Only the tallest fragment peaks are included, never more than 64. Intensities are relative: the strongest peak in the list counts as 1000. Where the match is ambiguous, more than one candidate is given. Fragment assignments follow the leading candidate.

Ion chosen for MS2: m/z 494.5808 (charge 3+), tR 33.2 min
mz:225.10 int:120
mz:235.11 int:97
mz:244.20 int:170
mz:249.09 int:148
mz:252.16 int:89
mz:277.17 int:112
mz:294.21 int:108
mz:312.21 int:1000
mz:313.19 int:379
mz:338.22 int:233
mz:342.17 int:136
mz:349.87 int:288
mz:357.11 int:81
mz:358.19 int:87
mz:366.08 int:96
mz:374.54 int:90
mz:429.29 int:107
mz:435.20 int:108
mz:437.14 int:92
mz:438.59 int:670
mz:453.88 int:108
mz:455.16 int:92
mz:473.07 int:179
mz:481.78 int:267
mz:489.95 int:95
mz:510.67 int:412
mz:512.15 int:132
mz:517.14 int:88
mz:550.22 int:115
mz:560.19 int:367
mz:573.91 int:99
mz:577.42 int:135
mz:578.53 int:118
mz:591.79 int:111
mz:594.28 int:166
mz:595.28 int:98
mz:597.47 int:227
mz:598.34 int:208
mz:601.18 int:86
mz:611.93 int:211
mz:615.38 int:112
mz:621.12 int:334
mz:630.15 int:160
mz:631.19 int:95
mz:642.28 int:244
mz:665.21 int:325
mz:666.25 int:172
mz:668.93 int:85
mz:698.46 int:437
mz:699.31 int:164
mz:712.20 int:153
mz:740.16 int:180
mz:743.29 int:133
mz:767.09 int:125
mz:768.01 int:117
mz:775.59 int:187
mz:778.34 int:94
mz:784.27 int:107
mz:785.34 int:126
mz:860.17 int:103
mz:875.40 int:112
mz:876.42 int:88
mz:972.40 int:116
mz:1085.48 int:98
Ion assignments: 244.20 -> y2 | 357.11 -> y3 | 601.18 -> y5 | 698.46 -> y6 | 349.87 -> y6++ | 225.10 -> b2 | 338.22 -> b3 | 435.20 -> b4 | 784.27 -> b7 | 699.31 -> y6 13C
Sequences that fit:
1) HSIPYADPEDLPK | 99%
Chemical formula: C67H100N16O22 | Intensity explained: 16% | From protein: Uncharacterized methyltransferase YbaJ (ybaJ, P70976) | Residues: 183-195 | Taxon: Bacillus subtilis | Order taken from the database: H1-S2, Y5-D7, E9-D10, P12-K13

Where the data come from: Origin (species): Bacillus subtilis subsp. subtilis NCIB 3610 = ATCC 6051 = DSM 10. Sample conditions: strain: NCIB 3610; material: pellicle biofilm cells; time: 28 h. For digestion, trypsin was used. The data were collected using HCD fragmentation. Fragment masses are of low resolution, good to about 0.5 m/z.